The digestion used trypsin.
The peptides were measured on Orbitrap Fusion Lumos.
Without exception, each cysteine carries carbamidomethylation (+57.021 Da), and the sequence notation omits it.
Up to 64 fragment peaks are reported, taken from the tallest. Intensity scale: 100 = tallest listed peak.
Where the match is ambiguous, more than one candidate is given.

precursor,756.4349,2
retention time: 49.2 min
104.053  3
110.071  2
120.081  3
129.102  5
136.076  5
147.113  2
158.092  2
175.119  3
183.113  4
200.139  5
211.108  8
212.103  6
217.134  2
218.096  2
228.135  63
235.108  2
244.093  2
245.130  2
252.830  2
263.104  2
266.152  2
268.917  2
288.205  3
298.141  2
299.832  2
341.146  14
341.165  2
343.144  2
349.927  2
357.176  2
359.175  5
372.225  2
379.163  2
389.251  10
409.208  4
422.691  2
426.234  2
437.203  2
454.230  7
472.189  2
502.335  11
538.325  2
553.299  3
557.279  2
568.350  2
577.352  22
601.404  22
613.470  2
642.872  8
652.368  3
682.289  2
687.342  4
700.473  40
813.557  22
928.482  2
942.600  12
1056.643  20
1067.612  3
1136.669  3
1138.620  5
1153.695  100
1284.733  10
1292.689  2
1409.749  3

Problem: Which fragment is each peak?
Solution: y(1) +R 175.119, y(2) +L 288.205, y(3) +T 389.251, y(4) +I 502.335, y(5) +V 601.404, y(6) +V 700.473, y(7) +I 813.557, y(8) +E 942.600, y(9) +N 1056.643, y(10) +P 1153.695, y(10)++ 577.352, y(11) +M 1284.733, y(11)++ 642.872, b(2) +LN 228.135, b(3) +M 359.175, y(1)-NH3 158.092, y(3)-NH3 372.225, y(10)-NH3 1136.669, y(10)-H2O++ 568.350, b(2)-NH3 211.108, b(3)-H2O 341.165, b(6)-NH3 682.289, a(2) 200.139, int PN 212.103, int NE 244.093, int PNE 341.146, int NMP 343.144, int NEI 357.176, int PNEI 454.230, int MPNE 472.189, int PNEIV 553.299, int PNEIVV 652.368, M immonium 104.053

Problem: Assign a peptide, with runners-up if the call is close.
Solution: LNMPNEIVVITLR
Estimated probability: 0.99

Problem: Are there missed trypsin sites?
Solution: Zero missed sites.